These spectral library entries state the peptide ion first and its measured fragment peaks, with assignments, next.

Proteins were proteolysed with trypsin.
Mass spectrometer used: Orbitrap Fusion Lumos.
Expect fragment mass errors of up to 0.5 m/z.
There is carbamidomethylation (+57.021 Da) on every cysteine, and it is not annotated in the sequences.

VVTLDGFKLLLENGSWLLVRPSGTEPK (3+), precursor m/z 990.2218
171.1/0.114 a2
244.2/0.336 y2
300.2/0.111 b3
715.5/0.168 y7
820.9/0.157 y15(2+)
853.4/0.118
871.5/0.198 y8
885.8/0.219 y16(2+)
890.7/0.133 y24(3+)
918.5/0.120 y25-H2O(3+) or y25-NH3(3+)
924.6/0.701 y25(3+)
942.3/0.339 y17(2+)
956.9/0.186
970.6/0.243 y9
973.7/0.207 b9
984.6/0.362 prec-H2O(3+)
998.8/0.405 y18(2+)
1055.4/0.475 y19(2+)
1083.7/0.361 y10
1086.7/0.191 b10
1119.4/0.433 y20(2+)
1128.2/0.174
1196.8/0.283 y11
1199.8/0.119 b11
1221.4/0.547 y22(2+)
1264.5/0.194
1279.0/0.601 y23(2+)
1335.7/0.202 y24(2+)
1349.6/0.183
1355.0/0.119
1363.6/1.000 b25(2+)
1377.0/0.126 y25-H2O(2+)
1386.0/0.663 y25(2+)
1397.8/0.114
1526.8/0.244 y14
1639.9/0.287
1752.9/0.155 y16-NH3
1770.0/0.151 y16
1866.1/0.140
1883.1/0.136 y17
Confidence in the match: confident, 99%

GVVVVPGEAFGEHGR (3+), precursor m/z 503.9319
157.1/0.027
171.2/0.041
186.2/0.030
199.1/0.073
256.1/0.093 b3
284.2/0.040
327.3/0.027
353.0/0.058
355.2/0.118 b4
369.3/0.046
451.8/0.039
454.4/0.032 b5
463.9/0.044
472.4/0.129
480.5/0.055 y9(2+)
486.4/0.041
495.4/0.030
520.0/0.059
528.9/1.000 y10(2+)
546.4/0.036
555.3/0.103 y5
578.5/0.223 y11(2+)
634.6/0.116
639.7/0.034
645.3/0.028
657.5/0.039
690.7/0.033
699.1/0.105
702.4/0.119 y6
706.6/0.039
728.5/0.044
754.4/0.047
756.5/0.099
773.4/0.106 y7
792.5/0.099
902.4/0.064 y8
910.6/0.050
959.4/0.157 y9
1038.6/0.031 y10-H2O
1056.5/0.279 y10
Confidence in the match: confident, 99%

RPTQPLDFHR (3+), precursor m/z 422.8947
175.1/0.143 y1
201.2/0.160
219.3/0.126
230.4/0.132 y3(2+)
233.3/0.153
249.2/0.285
254.2/0.132 b2
277.2/0.167
284.3/0.119
312.2/0.124 y2
337.3/0.130 b3-H2O
355.3/0.155 b3
364.9/0.322
372.3/0.147
383.2/0.118
395.6/0.309
413.6/0.189
416.6/0.163
454.3/0.462
455.3/0.111
459.3/0.352 y3
483.3/1.000 b4
485.3/0.115
487.4/0.134
527.4/0.138
567.4/0.839
574.3/0.841 y4
583.3/0.158
598.4/0.145
599.4/0.211
603.4/0.163
615.4/0.401
632.4/0.286
680.4/0.174
687.4/0.320 y5
732.5/0.135
746.4/0.122
784.4/0.391 y6
808.5/0.125 b7
914.3/0.112
Confidence in the match: confident, 99%

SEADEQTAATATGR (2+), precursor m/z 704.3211
189.2/0.075 a2
217.1/0.236 b2
316.2/0.074 y3-NH3
333.2/0.103 y3
403.2/0.108 b4
404.2/0.184 y4
505.3/0.230 y5
511.5/0.103
532.3/0.092 b5
554.9/0.071
576.3/0.481 y6
594.3/0.071
603.2/0.406
604.0/0.153
612.5/0.076
623.4/0.077
629.4/0.086 y7-H2O
633.4/0.068
642.4/0.071 b6-H2O
647.3/0.604 y7
651.6/0.086
659.3/0.074
665.6/0.077
686.3/0.086
695.1/0.215 prec-H2O(2+)
696.0/0.075
742.4/0.085
748.4/1.000 y8
813.4/0.166
858.5/0.126 y9-H2O
876.5/0.726 y9
883.5/0.070
884.5/0.199
987.6/0.121 y10-H2O
1005.5/0.380 y10
1021.6/0.095
1102.6/0.069 y11-H2O
1107.7/0.069
1120.6/0.474 y11
1191.6/0.503 y12
Confidence in the match: confident, 99%